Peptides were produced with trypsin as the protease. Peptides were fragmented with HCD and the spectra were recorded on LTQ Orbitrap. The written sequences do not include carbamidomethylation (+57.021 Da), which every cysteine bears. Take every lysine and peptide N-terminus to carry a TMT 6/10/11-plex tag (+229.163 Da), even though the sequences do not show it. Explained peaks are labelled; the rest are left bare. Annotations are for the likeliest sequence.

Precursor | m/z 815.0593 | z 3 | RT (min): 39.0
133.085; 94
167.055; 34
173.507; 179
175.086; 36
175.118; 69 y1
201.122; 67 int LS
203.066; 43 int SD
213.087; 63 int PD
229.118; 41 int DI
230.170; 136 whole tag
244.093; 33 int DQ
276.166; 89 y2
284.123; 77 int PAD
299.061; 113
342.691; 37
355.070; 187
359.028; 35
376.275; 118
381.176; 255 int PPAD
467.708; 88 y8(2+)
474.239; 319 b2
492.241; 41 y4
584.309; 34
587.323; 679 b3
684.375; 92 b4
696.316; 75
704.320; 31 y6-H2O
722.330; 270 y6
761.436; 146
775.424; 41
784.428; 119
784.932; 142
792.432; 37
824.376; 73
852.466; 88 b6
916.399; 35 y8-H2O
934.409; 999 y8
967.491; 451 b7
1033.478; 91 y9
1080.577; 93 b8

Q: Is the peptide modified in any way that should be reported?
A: No reportable modification.

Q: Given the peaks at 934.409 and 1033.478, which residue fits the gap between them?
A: The gap amounts to 99.069; the matching residue is valine (V) at residue mass 99.068.

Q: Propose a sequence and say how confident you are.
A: {"EDIPPADLSDQVPDTESETR": "almost certain, 99%"}

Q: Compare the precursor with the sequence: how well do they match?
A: That is an error of -1.6 ppm, since the calculated m/z is 815.0606.

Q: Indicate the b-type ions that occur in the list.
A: b2, b3, b4, b6, b7 and b8.

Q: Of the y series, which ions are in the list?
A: y1, y2, y4, y6, y8 and y9.

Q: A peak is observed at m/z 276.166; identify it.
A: The m/z 276.166 peak is y2, meaning the last 2 residues (TR), charge 1+.